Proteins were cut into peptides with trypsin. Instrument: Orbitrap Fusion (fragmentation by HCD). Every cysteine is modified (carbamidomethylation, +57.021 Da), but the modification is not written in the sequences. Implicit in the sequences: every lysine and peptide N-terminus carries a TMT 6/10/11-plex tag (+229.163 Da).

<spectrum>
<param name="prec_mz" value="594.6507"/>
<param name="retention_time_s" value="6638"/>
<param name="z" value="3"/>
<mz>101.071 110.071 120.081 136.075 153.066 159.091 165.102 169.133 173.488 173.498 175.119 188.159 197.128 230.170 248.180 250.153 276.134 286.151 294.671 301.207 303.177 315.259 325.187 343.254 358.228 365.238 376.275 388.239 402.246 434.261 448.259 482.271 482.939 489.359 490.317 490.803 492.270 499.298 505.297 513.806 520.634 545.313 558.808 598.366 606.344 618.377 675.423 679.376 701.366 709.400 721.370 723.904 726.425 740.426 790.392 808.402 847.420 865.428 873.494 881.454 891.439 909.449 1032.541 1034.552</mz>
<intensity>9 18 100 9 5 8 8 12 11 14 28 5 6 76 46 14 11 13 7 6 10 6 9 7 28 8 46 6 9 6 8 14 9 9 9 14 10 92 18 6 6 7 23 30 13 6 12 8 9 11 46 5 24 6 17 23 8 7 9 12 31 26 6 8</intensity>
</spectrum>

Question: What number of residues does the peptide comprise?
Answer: Peptide length = 13 residues.

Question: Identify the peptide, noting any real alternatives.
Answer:
  QFTDSTFQVPVQR (0.99)

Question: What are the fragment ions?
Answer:
  120.081 Imm-F
  499.298 y4
  230.170 tag ion
  721.370 b4
  891.439 b6-H2O
  598.366 y5
  358.228 b1
  175.119 y1
  909.449 b6
  726.425 y6
  808.402 b5
  505.297 b2
  790.392 b5-H2O
  250.153 y4++
  482.271 y4-NH3
  286.151 y2-NH3
  606.344 b3
  169.133 internal-VP-CO
  881.454 a6
  276.134 internal-FQ
  709.400 y6-NH3
  303.177 y2
  873.494 y7
  402.246 y3
  101.071 Imm-Q
  325.187 internal-QVP
  197.128 internal-VP